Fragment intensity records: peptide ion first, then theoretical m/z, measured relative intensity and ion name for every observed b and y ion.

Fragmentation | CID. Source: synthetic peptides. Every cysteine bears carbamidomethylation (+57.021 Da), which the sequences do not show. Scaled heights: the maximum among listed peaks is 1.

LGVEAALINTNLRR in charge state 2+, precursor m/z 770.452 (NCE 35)
270.181 : 0.03 (b3)
331.220 : 0.02 (y2)
399.224 : 0.04 (b4)
443.764 : 0.04 (y7++)
444.304 : 0.03 (y3)
470.261 : 0.05 (b5)
500.307 : 0.07 (y8++)
535.825 : 0.09 (y9++)
541.298 : 0.26 (b6)
558.347 : 0.02 (y4)
571.344 : 1.00 (y10++)
635.865 : 0.13 (y11++)
654.382 : 0.23 (b7)
659.395 : 0.07 (y5)
683.396 : 0.03 (b13++)
685.399 : 0.13 (y12++)
713.910 : 0.21 (y13++)
881.509 : 0.03 (b9)
886.522 : 0.08 (y7)
982.557 : 0.49 (b10)
999.606 : 0.07 (y8)
1070.643 : 0.05 (y9)
1096.600 : 0.03 (b11)
1141.680 : 0.03 (y10)
1209.684 : 0.03 (b12)
1270.723 : 0.02 (y11)
1365.785 : 0.43 (b13)

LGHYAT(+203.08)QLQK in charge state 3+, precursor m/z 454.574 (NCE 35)
138.089 : 1.00 (y2++)
147.113 : 0.02 (y1)
275.171 : 0.01 (y2)
308.172 : 0.02 (b3)
388.255 : 0.04 (y3)
446.243 : 0.01 (y6++)
471.235 : 0.01 (b4)
516.314 : 0.02 (y4)
542.272 : 0.03 (b5)

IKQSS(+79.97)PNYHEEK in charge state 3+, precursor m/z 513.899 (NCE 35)
242.186 : 0.23 (b2)
271.632 : 0.04 (y4++)
276.155 : 0.18 (y2)
353.164 : 0.10 (y5++)
361.168 : 0.02 (b6++)
370.245 : 0.15 (b3)
405.198 : 0.05 (y3)
410.185 : 0.03 (y6++)
418.189 : 0.03 (b7++)
457.277 : 0.06 (b4)
458.712 : 1.00 (y7++)
499.721 : 0.06 (b8++)
542.257 : 0.22 (y4)
568.250 : 0.07 (b9++)
585.727 : 0.12 (y9++)
624.275 : 0.08 (b5)
632.772 : 0.32 (b10++)
649.756 : 0.11 (y10++)
697.293 : 0.18 (b11++)
705.320 : 0.13 (y5)
713.804 : 0.34 (y11++)
721.328 : 0.01 (b6)
819.363 : 0.01 (y6)
835.371 : 0.02 (b7)
916.416 : 0.06 (y7)
1135.493 : 0.02 (b9)

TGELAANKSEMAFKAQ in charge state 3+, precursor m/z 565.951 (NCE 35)
218.114 : 0.03 (y2)
282.661 : 0.04 (y5++)
288.119 : 0.16 (b3)
346.208 : 0.12 (y3)
348.181 : 0.18 (y6++)
393.211 : 0.01 (b8++)
401.203 : 0.19 (b4)
412.702 : 0.03 (y7++)
436.727 : 0.08 (b9++)
456.218 : 0.03 (y8++)
472.240 : 0.20 (b5)
493.277 : 0.64 (y4)
501.249 : 0.37 (b10++)
520.266 : 0.10 (y9++)
543.277 : 0.16 (b6)
577.287 : 0.14 (y10++)
602.287 : 0.42 (b12++)
612.806 : 0.46 (y11++)
648.324 : 1.00 (y12++)
657.320 : 0.04 (b7)
675.822 : 0.23 (b13++)
695.354 : 0.45 (y6)
704.866 : 0.39 (y13++)
739.869 : 0.03 (b14++)
769.388 : 0.18 (y14++)
775.388 : 0.34 (b15++)
785.415 : 0.09 (b8)
797.898 : 0.07 (y15++)
824.397 : 0.06 (y7)
872.447 : 0.05 (b9)
911.429 : 0.02 (y8)
1001.490 : 0.18 (b10)

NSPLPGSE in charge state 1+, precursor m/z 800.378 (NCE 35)
235.092 : 0.01 (y2)
292.114 : 0.01 (y3)
389.167 : 1.00 (y4)
412.219 : 0.03 (b4)
502.251 : 0.01 (y5)
566.293 : 0.02 (b6)
599.304 : 0.74 (y6)
653.325 : 0.08 (b7)
686.336 : 0.05 (y7)

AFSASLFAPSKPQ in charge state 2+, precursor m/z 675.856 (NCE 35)
244.129 : 0.09 (y2)
372.224 : 0.02 (y3)
459.256 : 0.02 (y4)
464.214 : 0.02 (b5)
554.295 : 0.01 (b11++)
556.309 : 1.00 (y5)
566.803 : 0.02 (y11++)
577.298 : 0.16 (b6)
602.822 : 0.05 (b12++)
627.346 : 0.50 (y6)
640.338 : 0.02 (y12++)
724.366 : 0.13 (b7)
774.414 : 0.49 (y7)
795.404 : 0.37 (b8)
887.499 : 0.07 (y8)
892.456 : 0.02 (b9)
974.531 : 0.05 (y9)
979.488 : 0.02 (b10)
1045.568 : 0.01 (y10)
1107.583 : 0.18 (b11)
1132.600 : 0.02 (y11)
1204.636 : 0.04 (b12)